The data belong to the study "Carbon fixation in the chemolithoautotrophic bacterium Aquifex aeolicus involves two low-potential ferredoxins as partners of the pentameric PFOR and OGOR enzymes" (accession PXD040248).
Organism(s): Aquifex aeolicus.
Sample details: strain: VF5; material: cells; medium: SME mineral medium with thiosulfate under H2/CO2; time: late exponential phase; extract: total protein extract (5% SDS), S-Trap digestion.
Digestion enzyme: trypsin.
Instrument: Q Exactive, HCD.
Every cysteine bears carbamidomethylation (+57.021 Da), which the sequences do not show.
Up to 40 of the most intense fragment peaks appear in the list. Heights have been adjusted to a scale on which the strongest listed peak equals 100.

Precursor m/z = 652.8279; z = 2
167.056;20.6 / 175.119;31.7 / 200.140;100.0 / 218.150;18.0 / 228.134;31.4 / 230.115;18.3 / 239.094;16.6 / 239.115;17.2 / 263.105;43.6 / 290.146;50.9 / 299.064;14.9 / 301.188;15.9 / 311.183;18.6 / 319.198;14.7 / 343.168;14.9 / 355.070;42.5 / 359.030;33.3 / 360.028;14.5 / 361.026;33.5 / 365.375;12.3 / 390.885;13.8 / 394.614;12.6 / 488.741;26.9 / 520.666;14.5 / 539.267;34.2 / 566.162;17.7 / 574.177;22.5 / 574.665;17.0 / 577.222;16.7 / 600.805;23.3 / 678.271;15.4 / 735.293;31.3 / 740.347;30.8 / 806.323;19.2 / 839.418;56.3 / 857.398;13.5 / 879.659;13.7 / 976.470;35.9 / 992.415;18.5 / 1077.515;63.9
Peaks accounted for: y2 (218.150), y3 (319.198), y6 (740.347), y7 (839.418), y8 (976.470), y8^2 (488.741), y9 (1077.515), y9^2 (539.267), b2 (228.134), a2 (200.140), a3 (301.188), int(TH) (239.115)
Top hit: NITHVEYETAK 99%
Intensity explained: 42%
Taxon: Aquifex aeolicus
Neutral mass: 1303.641 Da
Cleavage: one end was not made by the enzyme
Residues whose order the peaks leave open: N1-I2, E6-E8, A10-K11